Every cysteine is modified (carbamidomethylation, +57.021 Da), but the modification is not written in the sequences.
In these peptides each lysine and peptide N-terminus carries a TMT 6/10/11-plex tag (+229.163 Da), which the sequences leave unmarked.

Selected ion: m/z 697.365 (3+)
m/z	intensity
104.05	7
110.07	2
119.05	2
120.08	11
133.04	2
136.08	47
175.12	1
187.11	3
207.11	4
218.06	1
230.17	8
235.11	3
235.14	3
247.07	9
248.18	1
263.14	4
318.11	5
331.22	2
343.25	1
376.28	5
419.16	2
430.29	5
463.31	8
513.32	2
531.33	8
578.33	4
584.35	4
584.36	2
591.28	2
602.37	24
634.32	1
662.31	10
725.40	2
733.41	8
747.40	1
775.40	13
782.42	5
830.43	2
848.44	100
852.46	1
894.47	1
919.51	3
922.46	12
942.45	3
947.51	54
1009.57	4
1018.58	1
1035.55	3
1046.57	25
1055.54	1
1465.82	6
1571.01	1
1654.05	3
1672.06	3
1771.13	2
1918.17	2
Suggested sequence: CSNALFIICGFDSK
ID confidence: 99%
Mods: only the fixed ones; Chemical formula: C87[13C]8H150N20[15N]2O26S2; Share of listed intensity explained: 20%; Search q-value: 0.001; Protein match: Gastric triacylglycerol lipase (LIPF, P07098); Residues: 255-268; Organism: Homo sapiens; Cleavage: one end was not made by the enzyme
Marked peaks:
104.05	7	?
110.07	2	?
119.05	2	?
120.08	11	immonium F
133.04	2	immonium C(cam)
136.08	47	?
175.12	1	?
187.11	3	?
207.11	4	?
218.06	1	?
230.17	8	whole tag
235.11	3	?
235.14	3	?
247.07	9	?
248.18	1	?
263.14	4	?
318.11	5	?
331.22	2	?
343.25	1	?
376.28	5	y1
419.16	2	?
430.29	5	?
463.31	8	y2
513.32	2	?
531.33	8	?
578.33	4	y3
584.35	4	?
584.36	2	?
591.28	2	b3
602.37	24	?
634.32	1	a4
662.31	10	b4
725.40	2	y4
733.41	8	?
747.40	1	a5
775.40	13	b5
782.42	5	y5
830.43	2	?
848.44	100	?
852.46	1	?
894.47	1	a6
919.51	3	?
922.46	12	b6
942.45	3	y6
947.51	54	?
1009.57	4	?
1018.58	1	?
1035.55	3	b7
1046.57	25	?
1055.54	1	y7
1465.82	6	?
1571.01	1	?
1654.05	3	?
1672.06	3	?
1771.13	2	?
1918.17	2	?

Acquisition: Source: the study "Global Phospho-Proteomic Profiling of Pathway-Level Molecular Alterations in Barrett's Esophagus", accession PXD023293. Sample: Homo sapiens. Conditions of this sample: material: esophageal biopsy; multiplexed: Barrett's esophagus, paired adjacent normal and non-Barrett's control biopsies. Proteins were proteolysed with trypsin. Data were collected on Q Exactive HF-X. The software merged each recognised isotope cluster into one peak at charge 1.